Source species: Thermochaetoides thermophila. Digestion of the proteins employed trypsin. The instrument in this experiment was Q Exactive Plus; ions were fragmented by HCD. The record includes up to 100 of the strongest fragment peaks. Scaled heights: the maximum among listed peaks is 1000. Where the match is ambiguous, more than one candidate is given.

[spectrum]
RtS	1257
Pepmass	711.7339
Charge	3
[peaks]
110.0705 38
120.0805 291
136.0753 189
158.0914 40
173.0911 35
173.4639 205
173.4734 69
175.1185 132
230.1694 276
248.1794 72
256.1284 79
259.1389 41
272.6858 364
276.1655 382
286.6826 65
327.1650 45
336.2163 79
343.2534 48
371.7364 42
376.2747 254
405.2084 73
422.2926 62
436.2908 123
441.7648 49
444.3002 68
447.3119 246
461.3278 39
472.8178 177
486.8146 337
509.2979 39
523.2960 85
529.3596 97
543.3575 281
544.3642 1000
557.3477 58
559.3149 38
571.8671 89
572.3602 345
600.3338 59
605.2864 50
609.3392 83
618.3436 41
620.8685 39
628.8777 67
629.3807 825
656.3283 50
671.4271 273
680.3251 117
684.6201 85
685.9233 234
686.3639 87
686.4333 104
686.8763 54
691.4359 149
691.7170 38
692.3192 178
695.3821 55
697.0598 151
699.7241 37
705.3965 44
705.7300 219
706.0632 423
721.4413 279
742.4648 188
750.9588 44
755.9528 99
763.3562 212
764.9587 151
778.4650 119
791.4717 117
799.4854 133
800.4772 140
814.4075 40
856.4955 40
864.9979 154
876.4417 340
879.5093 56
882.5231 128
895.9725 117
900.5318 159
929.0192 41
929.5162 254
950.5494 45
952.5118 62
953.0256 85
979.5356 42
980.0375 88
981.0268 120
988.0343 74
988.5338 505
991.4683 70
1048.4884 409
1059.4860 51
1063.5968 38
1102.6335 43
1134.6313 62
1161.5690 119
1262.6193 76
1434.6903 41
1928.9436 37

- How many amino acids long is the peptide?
  A total of 16 residues.

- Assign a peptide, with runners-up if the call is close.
  [TMT6plex]-LK[TMT6plex]GNTLGDLASAEETR
Confidence: confident
Other candidates: none

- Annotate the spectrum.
  * 175.1185 = y1
* 276.1655 = y2
* 405.2084 = y3
* 605.2864 = y5
* 692.3192 = y6
* 763.3562 = y7
* 876.4417 = y8
* 991.4683 = y9
* 1048.4884 = y10
* 1161.5690 = y11
* 1262.6193 = y12
* 895.9725 = y15++
* 343.2534 = b1
* 436.2908 = b4++
* 486.8146 = b5++
* 543.3575 = b6++
* 571.8671 = b7++
* 629.3807 = b8++
* 685.9233 = b9++
* 721.4413 = b10++
* 764.9587 = b11++
* 800.4772 = b12++
* 864.9979 = b13++
* 929.5162 = b14++
* 980.0375 = b15++
* 158.0914 = y1-NH3
* 259.1389 = y2-NH3
* 680.3251 = y13-NH3++
* 620.8685 = b8-NH3++
* 755.9528 = b11-H2O++
* 791.4717 = b12-H2O++
* 705.7300 = precursor-H2O+++
* 706.0632 = precursor-NH3+++
* 230.1694 = intact tag

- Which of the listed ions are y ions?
  y1, y2, y3, y5, y6, y7, y8, y9, y10, y11, y12 and y15.

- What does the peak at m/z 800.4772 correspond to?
  m/z 800.4772 is due to b12++, that is, the first 12 residues (LKGNTLGDLASA), charge 2+.

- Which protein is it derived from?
  Uncharacterized protein (CTHT_0034280, G0S659, Chaetomium thermophilum), residues 204 to 219.

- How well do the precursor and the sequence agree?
  We calculate m/z 711.7354, so the error is -2.1 ppm.